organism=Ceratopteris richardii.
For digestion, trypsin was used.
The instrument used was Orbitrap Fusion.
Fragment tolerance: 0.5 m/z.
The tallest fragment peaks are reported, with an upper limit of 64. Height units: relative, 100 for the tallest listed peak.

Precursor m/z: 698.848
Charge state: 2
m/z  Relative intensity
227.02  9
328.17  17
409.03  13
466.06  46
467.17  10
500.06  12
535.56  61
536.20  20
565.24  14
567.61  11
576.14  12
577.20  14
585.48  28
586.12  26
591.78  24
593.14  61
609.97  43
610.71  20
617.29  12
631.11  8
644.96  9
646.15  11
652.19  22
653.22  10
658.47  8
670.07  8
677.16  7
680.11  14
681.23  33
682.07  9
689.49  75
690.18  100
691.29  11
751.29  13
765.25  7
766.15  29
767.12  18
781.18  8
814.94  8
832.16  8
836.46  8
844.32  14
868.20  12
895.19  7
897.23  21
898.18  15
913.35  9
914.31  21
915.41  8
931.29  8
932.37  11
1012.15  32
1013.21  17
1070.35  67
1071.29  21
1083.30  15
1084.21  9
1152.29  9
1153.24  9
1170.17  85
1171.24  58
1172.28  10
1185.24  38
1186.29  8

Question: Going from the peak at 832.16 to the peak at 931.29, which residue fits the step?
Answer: The gap comes to 99.13. The residue that fits is valine (V), residue mass 99.07.

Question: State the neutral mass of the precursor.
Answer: 1395.681 Da, the result of (m/z minus 1.00728) times 2.

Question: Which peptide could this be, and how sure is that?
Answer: ILSADMNSVGYAR (99%)

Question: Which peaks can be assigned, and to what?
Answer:
b2: 227.02
y3: 409.03
y4: 466.06
y4 isotope: 467.17
b5: 500.06
y5: 565.24
b6: 631.11
y6: 652.19
y6 isotope: 653.22
prec-H2O++: 689.49
y7: 766.15
y7 isotope: 767.12
b8: 832.16
y8: 897.23
y8 isotope: 898.18
b9-H2O: 913.35
b9-NH3: 914.31
b9-NH3 isotope: 915.41
b9: 931.29
y9: 1012.15
y9 isotope: 1013.21
y10: 1083.30
y10 isotope: 1084.21
y11-H2O: 1152.29
y11: 1170.17
y11 isotope: 1171.24

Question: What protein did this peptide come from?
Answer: Desiccation-related protein PCC13-62 (KP509_19G026400, A0A8T2SIP3), residues 269 to 281.

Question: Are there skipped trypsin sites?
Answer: It has none.

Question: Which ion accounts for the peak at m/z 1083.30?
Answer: The ion y10 accounts for m/z 1083.30: the last 10 residues (ADMNSVGYAR), charge 1+.